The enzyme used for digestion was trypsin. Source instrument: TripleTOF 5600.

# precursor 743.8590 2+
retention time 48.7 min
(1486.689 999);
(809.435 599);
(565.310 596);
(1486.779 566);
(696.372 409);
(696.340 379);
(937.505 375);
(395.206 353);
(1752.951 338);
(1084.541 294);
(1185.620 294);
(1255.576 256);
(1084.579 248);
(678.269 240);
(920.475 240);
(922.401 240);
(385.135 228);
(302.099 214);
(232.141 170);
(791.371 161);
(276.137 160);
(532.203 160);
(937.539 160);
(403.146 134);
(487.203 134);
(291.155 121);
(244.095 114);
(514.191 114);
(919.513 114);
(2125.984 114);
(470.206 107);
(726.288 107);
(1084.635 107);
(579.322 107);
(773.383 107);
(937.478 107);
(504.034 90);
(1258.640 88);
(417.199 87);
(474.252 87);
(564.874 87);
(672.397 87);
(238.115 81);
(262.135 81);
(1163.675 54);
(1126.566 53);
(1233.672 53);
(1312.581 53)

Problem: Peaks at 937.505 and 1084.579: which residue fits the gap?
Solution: Difference 147.074, in line with phenylalanine (F) (residue mass 147.068).

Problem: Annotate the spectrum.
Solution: {"232.14": "y2", "395.21": "y3", "565.31": "y5", "696.34": "y6", "809.44": "y7", "937.51": "y8", "1084.58": "y9", "1185.62": "y10", "302.10": "b3", "403.15": "b4", "678.27": "b6", "791.37": "b7", "922.40": "b8", "1255.58": "b11", "1312.58": "b12", "920.48": "y8-NH3", "385.14": "b4-H2O", "532.20": "b5-H2O", "276.14": "FQ internal"}

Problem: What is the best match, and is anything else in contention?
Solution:
1) DGETFQLMGLYGR	confident